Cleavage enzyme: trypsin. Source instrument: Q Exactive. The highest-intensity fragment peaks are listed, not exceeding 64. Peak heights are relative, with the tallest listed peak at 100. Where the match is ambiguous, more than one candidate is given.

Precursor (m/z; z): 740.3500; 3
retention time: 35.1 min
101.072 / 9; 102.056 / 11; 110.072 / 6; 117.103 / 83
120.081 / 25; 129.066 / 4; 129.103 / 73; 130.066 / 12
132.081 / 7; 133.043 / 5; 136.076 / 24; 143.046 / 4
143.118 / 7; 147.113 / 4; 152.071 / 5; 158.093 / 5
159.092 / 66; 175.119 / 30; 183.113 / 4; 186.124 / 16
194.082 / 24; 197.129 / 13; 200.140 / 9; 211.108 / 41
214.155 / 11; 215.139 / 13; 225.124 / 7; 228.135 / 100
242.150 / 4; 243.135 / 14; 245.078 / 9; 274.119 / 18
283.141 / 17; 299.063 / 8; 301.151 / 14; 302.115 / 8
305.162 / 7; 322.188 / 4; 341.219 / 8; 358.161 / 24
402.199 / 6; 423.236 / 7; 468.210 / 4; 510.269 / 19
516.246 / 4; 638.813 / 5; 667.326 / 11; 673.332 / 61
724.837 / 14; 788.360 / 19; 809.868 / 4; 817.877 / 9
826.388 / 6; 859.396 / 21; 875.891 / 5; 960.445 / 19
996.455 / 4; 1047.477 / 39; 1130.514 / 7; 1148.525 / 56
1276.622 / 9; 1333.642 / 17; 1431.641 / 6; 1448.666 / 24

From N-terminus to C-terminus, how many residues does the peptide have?
19 residues.

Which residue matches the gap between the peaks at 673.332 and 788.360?
gap=115.028; residue=aspartate (D); residue mass=115.027

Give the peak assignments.
175.119 y1 +R; 322.188 y2 +F; 423.236 y3 +T; 510.269 y4 +S; 673.332 y5 +Y; 788.360 y6 +D; 859.396 y7 +A; 960.445 y8 +T; 1047.477 y9 +S; 1148.525 y10 +T; 1276.622 y11 +K; 638.813 y11(2+); 1333.642 y12 +G; 667.326 y12(2+); 1448.666 y13 +N(+0.98); 724.837 y13(2+); 817.877 y14(2+) +W; 996.455 y17(2+) +LED; 228.135 b2 +VQ; 341.219 b3 +L; 158.093 y1-17; 305.162 y2-17; 1130.514 y10-18; 1431.641 y13-17; 211.108 b2-17; 200.140 a2; 186.124 GK internal; 214.155 QL-28 internal; 215.139 LE-28 internal; 225.124 LE-18 internal; 242.150 QL internal; 243.135 LE internal; 245.078 ED internal; 274.119 DW-28 internal; 301.151 N(+0.98)GK internal; 302.115 DW internal; 358.161 LED internal; 402.199 N(+0.98)GKT internal; 101.072 immonium Q; 102.056 immonium E; 120.081 immonium F; 136.076 immonium Y; 159.092 immonium W

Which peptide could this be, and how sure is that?
VQLEDWN(+0.98)GKTSTADYSTFR
How sure: 99%